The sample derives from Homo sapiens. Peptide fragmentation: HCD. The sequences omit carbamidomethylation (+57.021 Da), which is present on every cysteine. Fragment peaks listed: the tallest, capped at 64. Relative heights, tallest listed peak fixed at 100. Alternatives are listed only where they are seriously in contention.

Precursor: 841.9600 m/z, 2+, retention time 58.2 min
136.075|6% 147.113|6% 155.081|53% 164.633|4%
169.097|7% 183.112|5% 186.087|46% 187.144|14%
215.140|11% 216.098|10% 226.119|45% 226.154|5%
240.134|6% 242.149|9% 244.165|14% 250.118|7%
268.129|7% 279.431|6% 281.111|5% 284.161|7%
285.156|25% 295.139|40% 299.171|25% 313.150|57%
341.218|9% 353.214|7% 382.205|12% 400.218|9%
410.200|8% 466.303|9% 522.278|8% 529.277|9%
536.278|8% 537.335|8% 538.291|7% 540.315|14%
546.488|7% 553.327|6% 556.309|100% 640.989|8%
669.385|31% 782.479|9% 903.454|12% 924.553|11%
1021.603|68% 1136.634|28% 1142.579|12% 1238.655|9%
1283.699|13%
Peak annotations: 147.113: y1, 155.081: int PG, 169.097: int PA, 186.087: b2, 187.144: int LT-CO, 215.140: int LT, 216.098: int GAS, 226.119: int PGA, 226.154: y2-H2O, 240.134: int PAA, 244.165: y2, 299.171: b3, 313.150: int PGAS, 382.205: b4-H2O, 400.218: b4, 410.200: int PGASP, 466.303: int PAALL, 529.277: b5-H2O, 556.309: y6, 782.479: y8, 924.553: y10, 1021.603: y11, 1136.634: y12, 1283.699: y13
Call: ANLTFDPAALLPGASPK 99%
Modifications: none
Species: Homo sapiens
Measured neutral mass: 1681.905 Da
Residues whose order the peaks leave open: A1-N2, P12-S15